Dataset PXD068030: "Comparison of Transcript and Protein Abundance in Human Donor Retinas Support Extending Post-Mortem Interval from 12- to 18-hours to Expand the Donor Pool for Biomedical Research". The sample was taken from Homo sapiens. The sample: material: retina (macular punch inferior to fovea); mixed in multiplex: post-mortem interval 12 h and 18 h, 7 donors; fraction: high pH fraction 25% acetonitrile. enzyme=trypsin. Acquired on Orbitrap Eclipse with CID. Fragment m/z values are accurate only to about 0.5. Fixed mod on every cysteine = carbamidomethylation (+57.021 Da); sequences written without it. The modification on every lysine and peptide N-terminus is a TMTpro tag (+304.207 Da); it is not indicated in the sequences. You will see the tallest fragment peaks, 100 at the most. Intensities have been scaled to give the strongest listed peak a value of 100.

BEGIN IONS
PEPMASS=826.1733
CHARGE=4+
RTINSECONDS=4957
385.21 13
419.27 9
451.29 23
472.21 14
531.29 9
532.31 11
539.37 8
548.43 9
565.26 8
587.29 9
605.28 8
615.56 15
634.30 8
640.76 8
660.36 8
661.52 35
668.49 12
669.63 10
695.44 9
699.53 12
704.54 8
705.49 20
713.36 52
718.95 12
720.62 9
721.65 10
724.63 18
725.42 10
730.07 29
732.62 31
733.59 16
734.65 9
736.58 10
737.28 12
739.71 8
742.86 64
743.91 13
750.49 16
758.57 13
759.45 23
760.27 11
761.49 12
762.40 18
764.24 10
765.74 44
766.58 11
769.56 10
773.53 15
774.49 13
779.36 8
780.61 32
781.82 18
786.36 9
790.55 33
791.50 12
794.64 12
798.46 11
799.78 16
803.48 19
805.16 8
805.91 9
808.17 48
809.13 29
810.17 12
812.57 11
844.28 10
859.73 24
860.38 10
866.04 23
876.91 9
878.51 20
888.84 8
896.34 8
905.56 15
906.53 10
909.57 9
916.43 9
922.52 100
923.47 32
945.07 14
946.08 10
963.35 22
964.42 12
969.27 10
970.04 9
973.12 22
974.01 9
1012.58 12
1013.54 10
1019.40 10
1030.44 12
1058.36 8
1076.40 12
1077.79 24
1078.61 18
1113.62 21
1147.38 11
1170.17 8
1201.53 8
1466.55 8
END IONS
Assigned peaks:
y3	385.21
y4	472.21
y5	587.29
y13++	730.07
b11++	759.45
y14++ or y7-NH3	786.36
y7	803.48
b13++	866.04
b14++	922.52
y8	963.35
y8 isotope	964.42
y9	1076.40
b18++	1113.62
y10	1147.38
b19++	1170.17
Peptide candidates:
#1 ADHQPLTEASYVNLPTIALCN[Deamidated]TDSPLR: good, 95%
Mass error: +0.6 ppm
Neutral mass: 3300.664 Da